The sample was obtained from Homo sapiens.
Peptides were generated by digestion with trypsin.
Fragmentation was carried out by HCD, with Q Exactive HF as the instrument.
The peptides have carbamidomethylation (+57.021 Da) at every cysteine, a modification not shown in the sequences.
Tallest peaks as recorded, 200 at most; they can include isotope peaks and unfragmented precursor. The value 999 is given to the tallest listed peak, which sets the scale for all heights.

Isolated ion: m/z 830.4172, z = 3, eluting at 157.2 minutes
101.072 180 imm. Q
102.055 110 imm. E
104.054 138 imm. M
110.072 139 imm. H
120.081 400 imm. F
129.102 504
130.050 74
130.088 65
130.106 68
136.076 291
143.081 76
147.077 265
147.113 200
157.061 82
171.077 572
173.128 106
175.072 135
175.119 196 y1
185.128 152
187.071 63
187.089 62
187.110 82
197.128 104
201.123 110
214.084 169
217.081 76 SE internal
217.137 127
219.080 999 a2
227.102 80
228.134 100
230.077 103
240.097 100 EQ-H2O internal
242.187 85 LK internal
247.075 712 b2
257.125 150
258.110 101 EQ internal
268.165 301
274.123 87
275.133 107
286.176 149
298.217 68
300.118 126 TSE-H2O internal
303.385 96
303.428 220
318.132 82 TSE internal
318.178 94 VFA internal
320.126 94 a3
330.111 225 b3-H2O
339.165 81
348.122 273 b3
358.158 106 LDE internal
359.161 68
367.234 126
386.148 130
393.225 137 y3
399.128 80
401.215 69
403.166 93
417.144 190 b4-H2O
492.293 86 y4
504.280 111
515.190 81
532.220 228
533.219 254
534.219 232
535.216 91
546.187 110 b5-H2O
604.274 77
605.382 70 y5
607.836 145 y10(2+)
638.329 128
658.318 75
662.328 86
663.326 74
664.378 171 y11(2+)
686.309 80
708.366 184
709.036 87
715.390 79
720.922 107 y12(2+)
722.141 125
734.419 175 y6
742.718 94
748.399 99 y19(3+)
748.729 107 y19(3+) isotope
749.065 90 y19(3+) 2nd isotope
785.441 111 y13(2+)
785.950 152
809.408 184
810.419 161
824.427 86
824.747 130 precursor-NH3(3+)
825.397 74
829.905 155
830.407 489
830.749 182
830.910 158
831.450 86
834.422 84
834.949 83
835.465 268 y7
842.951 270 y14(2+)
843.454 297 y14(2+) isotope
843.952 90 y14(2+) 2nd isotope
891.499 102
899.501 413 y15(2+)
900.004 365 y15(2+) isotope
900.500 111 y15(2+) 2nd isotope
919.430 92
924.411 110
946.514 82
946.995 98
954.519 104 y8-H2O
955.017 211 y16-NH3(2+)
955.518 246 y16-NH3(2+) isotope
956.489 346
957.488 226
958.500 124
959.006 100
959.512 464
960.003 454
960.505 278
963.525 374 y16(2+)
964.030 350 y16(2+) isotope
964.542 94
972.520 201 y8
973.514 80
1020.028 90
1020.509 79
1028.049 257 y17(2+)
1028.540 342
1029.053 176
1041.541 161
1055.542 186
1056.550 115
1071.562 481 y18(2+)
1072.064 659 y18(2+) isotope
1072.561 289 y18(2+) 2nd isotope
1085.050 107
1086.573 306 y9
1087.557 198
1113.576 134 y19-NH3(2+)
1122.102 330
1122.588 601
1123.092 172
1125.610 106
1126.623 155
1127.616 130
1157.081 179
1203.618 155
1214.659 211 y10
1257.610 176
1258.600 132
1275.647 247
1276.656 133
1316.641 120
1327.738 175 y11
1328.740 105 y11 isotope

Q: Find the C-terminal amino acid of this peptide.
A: The residue is arginine (R).

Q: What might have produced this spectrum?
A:
- DMTSEQLDEILKNHTEIVFAR | 99%